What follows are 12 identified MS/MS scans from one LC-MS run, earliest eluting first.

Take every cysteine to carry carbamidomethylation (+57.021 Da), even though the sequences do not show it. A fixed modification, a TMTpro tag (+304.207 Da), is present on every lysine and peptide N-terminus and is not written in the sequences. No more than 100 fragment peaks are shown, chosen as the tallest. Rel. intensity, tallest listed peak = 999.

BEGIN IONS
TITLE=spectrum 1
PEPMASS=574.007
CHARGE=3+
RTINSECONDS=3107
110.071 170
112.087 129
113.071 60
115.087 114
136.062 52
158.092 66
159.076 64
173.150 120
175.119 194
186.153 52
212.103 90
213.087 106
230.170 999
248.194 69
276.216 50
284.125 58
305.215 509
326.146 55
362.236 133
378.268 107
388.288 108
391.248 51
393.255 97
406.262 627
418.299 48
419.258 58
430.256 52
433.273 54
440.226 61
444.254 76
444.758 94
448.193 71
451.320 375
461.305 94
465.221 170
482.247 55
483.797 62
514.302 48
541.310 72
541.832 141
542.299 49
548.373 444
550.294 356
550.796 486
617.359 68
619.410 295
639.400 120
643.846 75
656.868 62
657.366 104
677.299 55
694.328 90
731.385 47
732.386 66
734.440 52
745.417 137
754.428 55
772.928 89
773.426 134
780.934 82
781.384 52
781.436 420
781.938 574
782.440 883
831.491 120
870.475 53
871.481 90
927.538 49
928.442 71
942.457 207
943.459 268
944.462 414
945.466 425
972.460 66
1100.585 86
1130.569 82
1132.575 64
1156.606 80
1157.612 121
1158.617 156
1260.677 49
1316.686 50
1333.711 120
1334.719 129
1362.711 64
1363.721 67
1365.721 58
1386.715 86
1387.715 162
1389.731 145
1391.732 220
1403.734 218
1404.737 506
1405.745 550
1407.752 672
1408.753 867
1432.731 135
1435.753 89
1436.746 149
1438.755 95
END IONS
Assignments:
m/z 451.320: y1
m/z 548.373: y2
m/z 619.410: y3
m/z 734.440: y4
m/z 831.491: y5
m/z 656.868: y9^2
m/z 406.262: b1
m/z 617.359: b3
m/z 444.254: b5^2
m/z 550.294: b7^2
m/z 870.475: b5-NH3
m/z 378.268: a1
m/z 112.087: imm. R-NH3
m/z 305.215: intact tag
m/z 444.758: b5^2 iso1
m/z 550.796: b7^2 iso1
m/z 657.366: y9^2 iso1
m/z 871.481: b5-NH3 iso1
What it could be:
1. TPNNRPDAPK at M+2: probable, 90%
Monoisotopic mass: 1716.9768 Da; Residues the ladder does not order: P2-N3, N4-R5

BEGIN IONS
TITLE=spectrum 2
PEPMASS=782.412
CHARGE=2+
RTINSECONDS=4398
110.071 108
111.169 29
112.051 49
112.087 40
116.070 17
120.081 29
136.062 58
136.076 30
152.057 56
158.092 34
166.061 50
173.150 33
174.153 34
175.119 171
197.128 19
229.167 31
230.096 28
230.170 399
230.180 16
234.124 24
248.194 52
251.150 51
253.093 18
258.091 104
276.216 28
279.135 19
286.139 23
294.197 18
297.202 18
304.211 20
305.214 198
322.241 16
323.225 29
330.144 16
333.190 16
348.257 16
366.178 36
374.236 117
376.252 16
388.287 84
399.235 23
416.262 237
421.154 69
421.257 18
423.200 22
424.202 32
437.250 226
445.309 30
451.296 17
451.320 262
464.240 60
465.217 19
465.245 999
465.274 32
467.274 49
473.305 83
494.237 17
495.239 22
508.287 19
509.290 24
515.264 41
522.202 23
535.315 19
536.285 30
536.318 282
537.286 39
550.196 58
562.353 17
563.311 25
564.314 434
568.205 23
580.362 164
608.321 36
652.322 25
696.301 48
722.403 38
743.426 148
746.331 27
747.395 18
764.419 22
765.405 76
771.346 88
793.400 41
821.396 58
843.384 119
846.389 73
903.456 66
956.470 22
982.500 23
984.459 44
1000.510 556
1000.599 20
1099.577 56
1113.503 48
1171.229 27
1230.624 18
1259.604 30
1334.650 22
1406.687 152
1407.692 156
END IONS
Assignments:
m/z 451.320: y1
m/z 580.362: y2
m/z 743.426: y3
m/z 903.456: y4
m/z 1000.510: y5
m/z 1099.577: y6
m/z 465.245: b1
m/z 564.314: b2
m/z 821.396: b4
m/z 984.459: b5
m/z 1113.503: b6
m/z 562.353: y2-H2O
m/z 982.500: y5-H2O
m/z 437.250: a1
m/z 536.318: a2
m/z 793.400: a4
m/z 956.470: a5
m/z 197.128: internal-VP
m/z 230.096: internal-PC-CO
m/z 258.091: internal-PC
m/z 421.154: internal-PCY
m/z 550.196: internal-PCYE
m/z 136.076: imm. Y
m/z 305.214: intact tag
What it could be:
1. CVPCYEK: secure, 99%
Monoisotopic mass: 1562.8082 Da; From protein: Four and a half LIM domains protein 2 (FHL2, Q14192); Species: Homo sapiens; Residues the ladder does not order: none

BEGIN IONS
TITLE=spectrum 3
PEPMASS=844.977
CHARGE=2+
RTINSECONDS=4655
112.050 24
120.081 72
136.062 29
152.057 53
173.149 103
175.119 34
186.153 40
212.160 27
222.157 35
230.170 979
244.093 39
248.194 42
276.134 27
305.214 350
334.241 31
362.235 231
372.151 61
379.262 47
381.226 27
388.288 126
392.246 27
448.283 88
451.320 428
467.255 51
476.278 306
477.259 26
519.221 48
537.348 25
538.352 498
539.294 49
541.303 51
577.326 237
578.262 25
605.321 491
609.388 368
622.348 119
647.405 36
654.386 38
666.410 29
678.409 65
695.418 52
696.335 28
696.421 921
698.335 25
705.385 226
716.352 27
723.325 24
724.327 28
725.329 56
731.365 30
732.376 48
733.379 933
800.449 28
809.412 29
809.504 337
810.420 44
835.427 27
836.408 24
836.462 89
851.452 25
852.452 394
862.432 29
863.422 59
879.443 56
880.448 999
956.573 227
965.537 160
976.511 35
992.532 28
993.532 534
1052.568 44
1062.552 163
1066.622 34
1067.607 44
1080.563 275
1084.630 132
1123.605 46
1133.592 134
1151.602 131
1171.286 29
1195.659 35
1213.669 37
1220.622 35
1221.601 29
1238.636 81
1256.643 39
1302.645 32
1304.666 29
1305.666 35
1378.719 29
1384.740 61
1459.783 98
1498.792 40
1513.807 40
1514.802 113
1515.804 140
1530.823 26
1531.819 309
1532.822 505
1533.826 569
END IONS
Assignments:
m/z 451.320: y1
m/z 538.352: y2
m/z 609.388: y3
m/z 696.421: y4
m/z 809.504: y5
m/z 956.573: y6
m/z 1084.630: y7
m/z 1213.669: y8
m/z 362.235: b1
m/z 476.278: b2
m/z 605.321: b3
m/z 733.379: b4
m/z 880.448: b5
m/z 993.532: b6
m/z 1080.563: b7
m/z 1151.602: b8
m/z 1238.636: b9
m/z 678.409: y4-H2O
m/z 1066.622: y7-H2O
m/z 1067.607: y7-NH3
m/z 1195.659: y8-H2O
m/z 716.352: b4-NH3
m/z 862.432: b5-H2O
m/z 863.422: b5-NH3
m/z 976.511: b6-NH3
m/z 1062.552: b7-H2O
m/z 1133.592: b8-H2O
m/z 1220.622: b9-H2O
m/z 1221.601: b9-NH3
m/z 334.241: a1
m/z 448.283: a2
m/z 577.326: a3
m/z 705.385: a4
m/z 852.452: a5
m/z 965.537: a6
m/z 1052.568: a7
m/z 1123.605: a8
m/z 836.462: prec-NH3^2
m/z 244.093: internal-NE
m/z 276.134: internal-QF
m/z 372.151: internal-NEQ
m/z 519.221: internal-NEQF
m/z 120.081: imm. F
m/z 305.214: intact tag
What it could be:
1. GNEQFISASK: secure, 99%
Monoisotopic mass: 1687.9390 Da; From protein: Serine protease 1 (PRSS1, P00760); Species: Bos taurus; Residues the ladder does not order: none

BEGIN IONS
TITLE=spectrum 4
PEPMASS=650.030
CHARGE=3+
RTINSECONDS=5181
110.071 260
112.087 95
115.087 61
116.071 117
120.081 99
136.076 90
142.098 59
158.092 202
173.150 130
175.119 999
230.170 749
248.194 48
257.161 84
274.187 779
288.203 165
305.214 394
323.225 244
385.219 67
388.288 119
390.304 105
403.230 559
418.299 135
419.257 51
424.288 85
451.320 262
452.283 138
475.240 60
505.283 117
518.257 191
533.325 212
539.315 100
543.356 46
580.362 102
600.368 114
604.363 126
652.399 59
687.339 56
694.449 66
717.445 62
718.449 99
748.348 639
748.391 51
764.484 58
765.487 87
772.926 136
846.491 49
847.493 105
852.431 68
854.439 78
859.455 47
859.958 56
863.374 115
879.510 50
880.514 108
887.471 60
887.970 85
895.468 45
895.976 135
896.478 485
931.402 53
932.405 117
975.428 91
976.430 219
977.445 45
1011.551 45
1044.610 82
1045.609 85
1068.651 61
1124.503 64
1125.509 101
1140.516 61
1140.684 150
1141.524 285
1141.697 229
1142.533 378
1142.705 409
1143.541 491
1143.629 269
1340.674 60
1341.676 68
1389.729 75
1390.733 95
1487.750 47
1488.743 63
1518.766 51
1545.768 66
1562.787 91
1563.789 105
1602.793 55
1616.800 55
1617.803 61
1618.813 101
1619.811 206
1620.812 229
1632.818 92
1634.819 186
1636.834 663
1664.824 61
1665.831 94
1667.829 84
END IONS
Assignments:
m/z 175.119: y1
m/z 274.187: y2
m/z 403.230: y3
m/z 518.257: y4
m/z 748.348: y6
m/z 863.374: y7
m/z 452.283: b1
m/z 539.315: b2
m/z 652.399: b3
m/z 600.368: b5^2
m/z 772.926: b8^2
m/z 158.092: y1-NH3
m/z 257.161: y2-NH3
m/z 385.219: y3-H2O
m/z 424.288: a1
m/z 112.087: imm. R-NH3
m/z 120.081: imm. F
m/z 305.214: intact tag
What it could be:
1. FSLKDTEDEVR at M+1: secure, 99%
Monoisotopic mass: 1946.0606 Da; From protein: Ryanodine receptor 2 (RYR2, Q92736); Species: Homo sapiens; Residues the ladder does not order: T6-E7

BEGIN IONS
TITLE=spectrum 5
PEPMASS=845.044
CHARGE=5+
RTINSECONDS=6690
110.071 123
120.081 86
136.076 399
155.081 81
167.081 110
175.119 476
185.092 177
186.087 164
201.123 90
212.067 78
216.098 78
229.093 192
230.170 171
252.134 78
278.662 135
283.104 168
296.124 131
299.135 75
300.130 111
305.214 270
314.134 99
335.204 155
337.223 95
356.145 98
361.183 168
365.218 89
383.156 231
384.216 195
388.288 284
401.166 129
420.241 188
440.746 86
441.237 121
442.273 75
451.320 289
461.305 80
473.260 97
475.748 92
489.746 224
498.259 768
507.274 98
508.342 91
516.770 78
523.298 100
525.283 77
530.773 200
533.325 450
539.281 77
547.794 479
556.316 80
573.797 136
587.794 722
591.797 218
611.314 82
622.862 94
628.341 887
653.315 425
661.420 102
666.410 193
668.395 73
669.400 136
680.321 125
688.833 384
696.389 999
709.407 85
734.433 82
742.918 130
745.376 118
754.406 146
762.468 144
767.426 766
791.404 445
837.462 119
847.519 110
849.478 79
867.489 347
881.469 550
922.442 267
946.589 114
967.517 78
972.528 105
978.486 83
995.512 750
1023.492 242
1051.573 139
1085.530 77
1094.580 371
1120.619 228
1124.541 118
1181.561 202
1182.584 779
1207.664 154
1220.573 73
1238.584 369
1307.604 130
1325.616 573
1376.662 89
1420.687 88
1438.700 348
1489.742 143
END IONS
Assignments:
m/z 175.119: y1
m/z 1085.530: y11
m/z 1182.584: y12
m/z 591.797: y12^2
m/z 972.528: y16^2
m/z 442.273: b1
m/z 556.316: b2
m/z 278.662: b2^2
m/z 669.400: b3
m/z 335.204: b3^2
m/z 473.260: b5^2
m/z 530.773: b6^2
m/z 587.794: b7^2
m/z 653.315: b8^2
m/z 1376.662: b9
m/z 688.833: b9^2
m/z 1489.742: b10
m/z 745.376: b10^2
m/z 680.321: b9-NH3^2
m/z 296.124: internal-PSE-H2O
m/z 314.134: internal-PSE
m/z 401.166: internal-PSES
m/z 661.420: internal-DLK
m/z 762.468: internal-TDLK
m/z 110.071: imm. H
m/z 120.081: imm. F
m/z 305.214: intact tag
What it could be:
1. HNLFEDNMALPSESVSSLTDLKPPTGSNQASPAR at M+2: probable, 90%
Monoisotopic mass: 4218.1512 Da; From protein: Protein Niban 1 (NIBAN1, Q9BZQ8); Species: Homo sapiens; Residues the ladder does not order: F4-E5, P11-L18, T19-K22, P24-A33

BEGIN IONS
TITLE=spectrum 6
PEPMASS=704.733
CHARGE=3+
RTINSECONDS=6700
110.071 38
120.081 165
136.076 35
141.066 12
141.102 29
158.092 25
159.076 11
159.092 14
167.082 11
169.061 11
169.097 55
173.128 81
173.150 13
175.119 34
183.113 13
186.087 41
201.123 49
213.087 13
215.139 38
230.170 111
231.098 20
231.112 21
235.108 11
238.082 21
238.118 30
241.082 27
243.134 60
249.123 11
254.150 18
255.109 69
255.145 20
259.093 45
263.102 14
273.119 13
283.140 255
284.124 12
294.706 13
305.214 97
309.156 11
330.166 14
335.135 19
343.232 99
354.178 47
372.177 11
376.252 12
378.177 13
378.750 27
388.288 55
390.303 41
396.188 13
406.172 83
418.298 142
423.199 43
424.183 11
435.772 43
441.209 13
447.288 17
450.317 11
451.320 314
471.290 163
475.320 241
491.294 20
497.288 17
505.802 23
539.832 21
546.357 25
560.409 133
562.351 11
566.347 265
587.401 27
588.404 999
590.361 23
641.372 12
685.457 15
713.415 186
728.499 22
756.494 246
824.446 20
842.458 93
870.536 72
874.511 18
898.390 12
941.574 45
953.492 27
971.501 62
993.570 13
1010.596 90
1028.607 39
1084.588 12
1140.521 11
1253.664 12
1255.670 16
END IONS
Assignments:
m/z 451.320: y1
m/z 566.347: y2
m/z 713.415: y3
m/z 842.458: y4
m/z 971.501: y5
m/z 1084.588: y6
m/z 418.298: b1
m/z 475.320: b2
m/z 588.404: b3
m/z 685.457: b4
m/z 756.494: b5
m/z 870.536: b6
m/z 941.574: b7
m/z 1028.607: b8
m/z 824.446: y4-H2O
m/z 953.492: y5-H2O
m/z 1010.596: b8-H2O
m/z 390.303: a1
m/z 560.409: a3
m/z 728.499: a5
m/z 141.066: internal-AS-H2O
m/z 141.102: internal-PA-CO
m/z 158.092: internal-AN-CO
m/z 159.076: internal-AS
m/z 169.097: internal-PA
m/z 173.128: internal-SL-CO
m/z 183.113: internal-SL-H2O
m/z 186.087: internal-AN
m/z 201.123: internal-SL
m/z 215.139: internal-LE-CO
m/z 231.098: internal-EE-CO
m/z 235.108: internal-FD-CO
m/z 241.082: internal-EE-H2O
m/z 243.134: internal-LE
m/z 255.109: internal-NAS-H2O
m/z 259.093: internal-EE
m/z 263.102: internal-FD
m/z 273.119: internal-NAS
m/z 283.140: internal-PAN
m/z 330.166: internal-SLE
m/z 354.178: internal-PANA
m/z 372.177: internal-LEE
m/z 441.209: internal-PANAS
m/z 120.081: imm. F
m/z 305.214: intact tag
What it could be:
1. IGLPANASLEEFDK: secure, 99%
Monoisotopic mass: 2111.1760 Da; From protein: CCA tRNA nucleotidyltransferase 1, mitochondrial (TRNT1, Q96Q11); Species: Homo sapiens; Residues the ladder does not order: none

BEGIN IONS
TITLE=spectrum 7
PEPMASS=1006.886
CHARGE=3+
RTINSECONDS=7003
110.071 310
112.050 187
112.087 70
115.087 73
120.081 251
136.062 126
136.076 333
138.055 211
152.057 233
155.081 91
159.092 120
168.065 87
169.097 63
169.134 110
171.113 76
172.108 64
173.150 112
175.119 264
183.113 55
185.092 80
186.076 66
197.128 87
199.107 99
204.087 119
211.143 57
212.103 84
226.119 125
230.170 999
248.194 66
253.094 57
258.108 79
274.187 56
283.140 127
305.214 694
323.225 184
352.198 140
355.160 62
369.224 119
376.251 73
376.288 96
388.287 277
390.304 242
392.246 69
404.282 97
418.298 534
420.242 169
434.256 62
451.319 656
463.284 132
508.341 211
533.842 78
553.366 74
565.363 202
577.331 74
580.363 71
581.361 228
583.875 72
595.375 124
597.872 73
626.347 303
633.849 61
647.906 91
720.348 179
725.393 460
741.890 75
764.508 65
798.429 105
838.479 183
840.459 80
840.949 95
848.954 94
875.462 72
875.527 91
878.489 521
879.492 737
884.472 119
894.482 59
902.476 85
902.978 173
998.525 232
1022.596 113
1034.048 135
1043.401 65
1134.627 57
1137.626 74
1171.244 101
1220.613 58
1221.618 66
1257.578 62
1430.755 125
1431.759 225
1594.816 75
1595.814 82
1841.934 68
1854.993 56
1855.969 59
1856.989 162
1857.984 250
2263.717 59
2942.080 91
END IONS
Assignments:
m/z 451.319: y1
m/z 565.363: y2
m/z 725.393: y3
m/z 838.479: y4
m/z 1022.596: y6
m/z 1137.626: y7
m/z 420.242: b1
m/z 720.348: b4
m/z 633.849: b6^2
m/z 741.890: b8^2
m/z 798.429: b9^2
m/z 848.954: b10^2
m/z 884.472: b11^2
m/z 998.525: b13^2
m/z 1034.048: b14^2
m/z 875.462: b11-H2O^2
m/z 392.246: a1
m/z 463.284: a2
m/z 577.331: a3
m/z 305.214: intact tag
What it could be:
1. DANDKNESLTALDALICNK at M+1: secure, 99%
Monoisotopic mass: 3016.6321 Da; From protein: Plexin-C1 (PLXNC1, O60486); Species: Homo sapiens; Residues the ladder does not order: A2-D4, K5-N6, E7-S8

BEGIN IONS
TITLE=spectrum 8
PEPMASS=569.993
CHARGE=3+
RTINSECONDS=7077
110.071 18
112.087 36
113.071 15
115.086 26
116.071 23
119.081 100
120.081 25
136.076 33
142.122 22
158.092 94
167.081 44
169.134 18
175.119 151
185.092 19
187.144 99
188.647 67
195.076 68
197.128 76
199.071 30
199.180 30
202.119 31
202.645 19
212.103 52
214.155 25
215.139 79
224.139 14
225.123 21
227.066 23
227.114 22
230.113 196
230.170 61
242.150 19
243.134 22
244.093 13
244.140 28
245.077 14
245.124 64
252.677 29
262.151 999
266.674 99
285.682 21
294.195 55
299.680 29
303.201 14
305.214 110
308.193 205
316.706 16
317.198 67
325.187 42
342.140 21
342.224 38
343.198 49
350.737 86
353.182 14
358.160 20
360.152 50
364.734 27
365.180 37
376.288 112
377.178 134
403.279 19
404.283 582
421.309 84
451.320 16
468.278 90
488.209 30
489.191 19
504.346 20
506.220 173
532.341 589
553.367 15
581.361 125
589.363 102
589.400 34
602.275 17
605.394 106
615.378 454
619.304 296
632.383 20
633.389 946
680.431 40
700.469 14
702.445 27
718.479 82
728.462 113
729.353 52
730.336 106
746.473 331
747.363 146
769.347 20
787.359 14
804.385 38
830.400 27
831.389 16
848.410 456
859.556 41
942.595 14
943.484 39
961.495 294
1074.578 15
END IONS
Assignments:
m/z 175.119: y1
m/z 262.151: y2
m/z 377.178: y3
m/z 506.220: y4
m/z 619.304: y5
m/z 747.363: y6
m/z 848.410: y7
m/z 961.495: y8
m/z 1074.578: y9
m/z 404.283: b1
m/z 532.341: b2
m/z 633.389: b3
m/z 746.473: b4
m/z 859.556: b5
m/z 158.092: y1-NH3
m/z 244.140: y2-H2O
m/z 245.124: y2-NH3
m/z 360.152: y3-NH3
m/z 488.209: y4-H2O
m/z 489.191: y4-NH3
m/z 602.275: y5-NH3
m/z 729.353: y6-H2O
m/z 730.336: y6-NH3
m/z 365.180: y6-H2O^2
m/z 830.400: y7-H2O
m/z 831.389: y7-NH3
m/z 943.484: y8-H2O
m/z 615.378: b3-H2O
m/z 728.462: b4-H2O
m/z 942.595: b6-H2O
m/z 376.288: a1
m/z 504.346: a2
m/z 605.394: a3
m/z 718.479: a4
m/z 187.144: internal-TI-CO
m/z 197.128: internal-TI-H2O
m/z 202.119: internal-QT-CO
m/z 212.103: internal-QT-H2O
m/z 214.155: internal-QL-CO
m/z 215.139: internal-TI
m/z 225.123: internal-LE-H2O
m/z 227.066: internal-ED-H2O
m/z 230.113: internal-QT
m/z 242.150: internal-QL
m/z 243.134: internal-LE
m/z 245.077: internal-ED
m/z 325.187: internal-QTI-H2O
m/z 343.198: internal-QTI
m/z 358.160: internal-LED
m/z 112.087: imm. R-NH3
m/z 305.214: intact tag
What it could be:
1. VQTIITQLEDSR at M+1: secure, 99%
Monoisotopic mass: 1705.9535 Da; From protein: E3 ubiquitin-protein ligase TRIM63 (TRIM63, Q969Q1); Species: Homo sapiens; Residues the ladder does not order: none

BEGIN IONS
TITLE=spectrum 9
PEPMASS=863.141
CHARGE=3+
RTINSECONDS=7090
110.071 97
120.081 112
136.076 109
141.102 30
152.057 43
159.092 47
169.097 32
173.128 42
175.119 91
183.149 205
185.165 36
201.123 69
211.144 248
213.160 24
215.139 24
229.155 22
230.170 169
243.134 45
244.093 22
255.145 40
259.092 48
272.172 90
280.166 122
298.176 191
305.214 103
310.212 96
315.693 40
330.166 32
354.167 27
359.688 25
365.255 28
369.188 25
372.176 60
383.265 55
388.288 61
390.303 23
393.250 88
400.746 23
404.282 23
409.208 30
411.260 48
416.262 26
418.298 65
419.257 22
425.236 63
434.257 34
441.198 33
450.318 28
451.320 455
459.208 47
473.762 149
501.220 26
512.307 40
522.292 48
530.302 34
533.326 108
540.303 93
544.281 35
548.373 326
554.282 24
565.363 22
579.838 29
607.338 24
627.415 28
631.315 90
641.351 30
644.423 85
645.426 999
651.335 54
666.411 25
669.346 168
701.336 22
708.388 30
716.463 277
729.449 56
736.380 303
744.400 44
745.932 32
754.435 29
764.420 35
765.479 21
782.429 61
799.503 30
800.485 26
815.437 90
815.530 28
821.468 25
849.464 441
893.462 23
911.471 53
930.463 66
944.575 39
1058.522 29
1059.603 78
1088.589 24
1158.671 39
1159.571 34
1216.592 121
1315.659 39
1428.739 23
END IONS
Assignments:
m/z 175.119: y1
m/z 272.172: y2
m/z 544.281: y5
m/z 631.315: y6
m/z 744.400: y7
m/z 815.437: y8
m/z 930.463: y9
m/z 1058.522: y10
m/z 1159.571: y11
m/z 1216.592: y12
m/z 1315.659: y13
m/z 1428.739: y14
m/z 419.257: b1
m/z 607.338: b3
m/z 736.380: b4
m/z 849.464: b5
m/z 1059.603: b7
m/z 1158.671: b8
m/z 255.145: y2-NH3
m/z 369.188: y3-NH3
m/z 708.388: a4
m/z 821.468: a5
m/z 310.212: internal-PLV
m/z 330.166: internal-SEI
m/z 305.214: intact tag
What it could be:
1. NTSEIPLVLVGTQDAISSANPR at M+1: secure, 99%
Monoisotopic mass: 2585.3985 Da; From protein: Arf-GAP with GTPase, ANK repeat and PH domain-containing protein 1 (AGAP1, Q9UPQ3); Species: Homo sapiens; Residues the ladder does not order: T2-S3, P6-L7, S18-N20

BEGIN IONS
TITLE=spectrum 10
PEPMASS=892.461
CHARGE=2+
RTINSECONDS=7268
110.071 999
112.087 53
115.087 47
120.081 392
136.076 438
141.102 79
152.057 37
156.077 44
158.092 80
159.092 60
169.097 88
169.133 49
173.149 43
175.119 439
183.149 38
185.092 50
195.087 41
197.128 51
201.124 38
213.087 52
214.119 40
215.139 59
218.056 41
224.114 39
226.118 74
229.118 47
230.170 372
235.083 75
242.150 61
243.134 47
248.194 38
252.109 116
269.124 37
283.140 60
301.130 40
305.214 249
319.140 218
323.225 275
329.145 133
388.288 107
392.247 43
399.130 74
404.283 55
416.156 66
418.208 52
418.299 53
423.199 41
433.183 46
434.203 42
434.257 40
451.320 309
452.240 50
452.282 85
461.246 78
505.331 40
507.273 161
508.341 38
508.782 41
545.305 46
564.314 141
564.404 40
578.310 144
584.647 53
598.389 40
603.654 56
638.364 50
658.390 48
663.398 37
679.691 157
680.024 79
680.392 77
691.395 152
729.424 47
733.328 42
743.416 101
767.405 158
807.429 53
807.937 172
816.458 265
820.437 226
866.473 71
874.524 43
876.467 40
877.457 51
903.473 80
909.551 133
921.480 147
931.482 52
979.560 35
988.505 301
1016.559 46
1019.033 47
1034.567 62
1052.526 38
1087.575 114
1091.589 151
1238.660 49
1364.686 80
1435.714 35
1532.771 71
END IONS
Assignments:
m/z 319.140: y2
m/z 433.183: y3
m/z 392.247: b1
m/z 507.273: b2
m/z 578.310: b3
m/z 691.395: b4
m/z 820.437: b5
m/z 921.480: b6
m/z 1034.567: b7
m/z 1091.589: b8
m/z 1238.660: b9
m/z 301.130: y2-H2O
m/z 416.156: y3-NH3
m/z 733.328: y6-NH3
m/z 903.473: b6-H2O
m/z 1016.559: b7-H2O
m/z 663.398: a4
m/z 110.071: imm. H
m/z 120.081: imm. F
m/z 136.076: imm. Y
m/z 305.214: intact tag
What it could be:
1. SDALETLGFLNHY: secure, 99%
Monoisotopic mass: 1782.9113 Da; From protein: Heterogeneous nuclear ribonucleoprotein L (HNRNPL, P14866); Species: Homo sapiens; Residues the ladder does not order: H12-Y13

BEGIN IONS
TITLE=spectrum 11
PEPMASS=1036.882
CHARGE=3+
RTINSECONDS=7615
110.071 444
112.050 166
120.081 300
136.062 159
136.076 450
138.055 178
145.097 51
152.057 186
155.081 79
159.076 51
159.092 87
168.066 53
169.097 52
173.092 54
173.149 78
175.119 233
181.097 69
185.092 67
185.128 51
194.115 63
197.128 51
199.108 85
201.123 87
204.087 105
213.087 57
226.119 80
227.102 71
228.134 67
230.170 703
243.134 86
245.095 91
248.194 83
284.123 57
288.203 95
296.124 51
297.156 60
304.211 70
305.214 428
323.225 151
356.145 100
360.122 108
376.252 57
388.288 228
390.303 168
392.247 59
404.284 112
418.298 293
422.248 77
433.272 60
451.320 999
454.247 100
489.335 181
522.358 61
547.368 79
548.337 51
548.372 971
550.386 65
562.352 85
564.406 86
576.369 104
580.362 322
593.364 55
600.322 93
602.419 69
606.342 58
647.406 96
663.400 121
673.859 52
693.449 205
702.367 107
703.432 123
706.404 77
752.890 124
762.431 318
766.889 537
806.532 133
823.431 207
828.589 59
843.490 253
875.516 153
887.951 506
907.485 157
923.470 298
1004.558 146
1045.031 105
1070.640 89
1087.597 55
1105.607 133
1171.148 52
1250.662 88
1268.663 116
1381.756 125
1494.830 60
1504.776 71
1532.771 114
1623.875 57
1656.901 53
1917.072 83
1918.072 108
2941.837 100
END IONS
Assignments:
m/z 451.320: y1
m/z 548.372: y2
m/z 663.400: y3
m/z 907.485: y5
m/z 454.247: y5^2
m/z 418.298: b1
m/z 600.322: b7^2
m/z 673.859: b8^2
m/z 702.367: b9^2
m/z 1532.771: b10
m/z 766.889: b10^2
m/z 823.431: b11^2
m/z 887.951: b12^2
m/z 923.470: b13^2
m/z 843.490: y5-CH4SO
m/z 422.248: y5-CH4SO^2
m/z 390.303: a1
m/z 1504.776: a10
m/z 360.122: internal-PM(+15.99)D
m/z 120.081: imm. F
m/z 136.076: imm. Y
m/z 305.214: intact tag
What it could be:
1. IREYFGEFGEIEAIELPM(+15.99)DPK at M+1: probable, 85%
2. IREYFGEFGEIEAIELP(+15.99)MDPK at M+1: outside chance, 10%
Positional isomers that this scan does not fully resolve.
Monoisotopic mass: 3106.6182 Da; From protein: Heterogeneous nuclear ribonucleoprotein A/B (HNRNPAB, Q99729); Species: Homo sapiens; Residues the ladder does not order: R2-E7, I14-L16, P17-M18

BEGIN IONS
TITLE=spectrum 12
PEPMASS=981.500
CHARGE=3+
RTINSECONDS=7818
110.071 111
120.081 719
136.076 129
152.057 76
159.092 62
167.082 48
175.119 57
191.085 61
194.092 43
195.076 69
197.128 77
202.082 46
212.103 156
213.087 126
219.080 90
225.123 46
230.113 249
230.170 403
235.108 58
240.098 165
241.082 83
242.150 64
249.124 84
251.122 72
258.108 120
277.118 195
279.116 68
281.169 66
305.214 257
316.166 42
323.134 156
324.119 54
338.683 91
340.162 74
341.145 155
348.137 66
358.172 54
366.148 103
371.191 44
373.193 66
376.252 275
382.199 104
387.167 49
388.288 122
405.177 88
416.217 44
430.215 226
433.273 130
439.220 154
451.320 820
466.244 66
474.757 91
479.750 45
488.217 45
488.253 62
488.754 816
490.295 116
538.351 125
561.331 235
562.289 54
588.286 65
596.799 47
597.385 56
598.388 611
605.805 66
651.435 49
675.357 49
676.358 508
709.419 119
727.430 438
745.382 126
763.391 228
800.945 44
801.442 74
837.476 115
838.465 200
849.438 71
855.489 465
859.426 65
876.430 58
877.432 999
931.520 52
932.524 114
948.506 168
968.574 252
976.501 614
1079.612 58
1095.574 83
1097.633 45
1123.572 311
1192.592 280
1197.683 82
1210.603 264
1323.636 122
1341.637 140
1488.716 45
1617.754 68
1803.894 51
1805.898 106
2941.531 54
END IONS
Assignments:
m/z 451.320: y1
m/z 598.388: y2
m/z 727.430: y3
m/z 855.489: y4
m/z 968.574: y5
m/z 1197.683: y7
m/z 376.252: b1
m/z 433.273: b2
m/z 490.295: b3
m/z 561.331: b4
m/z 676.358: b5
m/z 763.391: b6
m/z 877.432: b7
m/z 976.501: b8
m/z 1123.572: b9
m/z 1210.603: b10
m/z 1341.637: b11
m/z 1488.716: b12
m/z 1617.754: b13
m/z 709.419: y3-H2O
m/z 837.476: y4-H2O
m/z 838.465: y4-NH3
m/z 1079.612: y6-NH3
m/z 745.382: b6-H2O
m/z 859.426: b7-H2O
m/z 1192.592: b10-H2O
m/z 1323.636: b11-H2O
m/z 849.438: a7
m/z 948.506: a8
m/z 1095.574: a9
m/z 191.085: internal-SM-CO
m/z 202.082: internal-SN
m/z 212.103: internal-QT-H2O
m/z 219.080: internal-SM
m/z 230.113: internal-QT
m/z 235.108: internal-FS
m/z 240.098: internal-EQ-H2O
m/z 242.150: internal-QI
m/z 249.124: internal-FE-CO
m/z 251.122: internal-MF-CO
m/z 258.108: internal-EQ
m/z 277.118: internal-FE
m/z 279.116: internal-MF
m/z 340.162: internal-QTQ-H2O
m/z 348.137: internal-FSM-H2O
m/z 358.172: internal-QTQ
m/z 366.148: internal-FSM
m/z 371.191: internal-IQE
m/z 387.167: internal-FEQ-H2O
m/z 405.177: internal-FEQ
m/z 120.081: imm. F
m/z 305.214: intact tag
What it could be:
1. AGGAN(+0.98)SNVFSMFEQTQIQEFK: secure, 99%
Monoisotopic mass: 2941.4777 Da; From protein: Myosin regulatory light chain 2, ventricular/cardiac muscle isoform (MYL2, P10916); Species: Homo sapiens; Residues the ladder does not order: T15-Q16

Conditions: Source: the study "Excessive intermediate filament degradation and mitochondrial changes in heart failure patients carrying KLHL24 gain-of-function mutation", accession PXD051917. Sample source (organism): Homo sapiens. Cardiomyocytes were lysed in SDS, reduced, alkylated, digested with trypsin, labelled with TMTpro, pooled and split into 20 high-pH fractions. FFPE heart tissue was digested label-free. Both were run on nanoLC C18 with Orbitrap Exploris 480 DDA. The peptides result from digestion with trypsin. Note that the data were acquired on Orbitrap Exploris 480 with HCD fragmentation.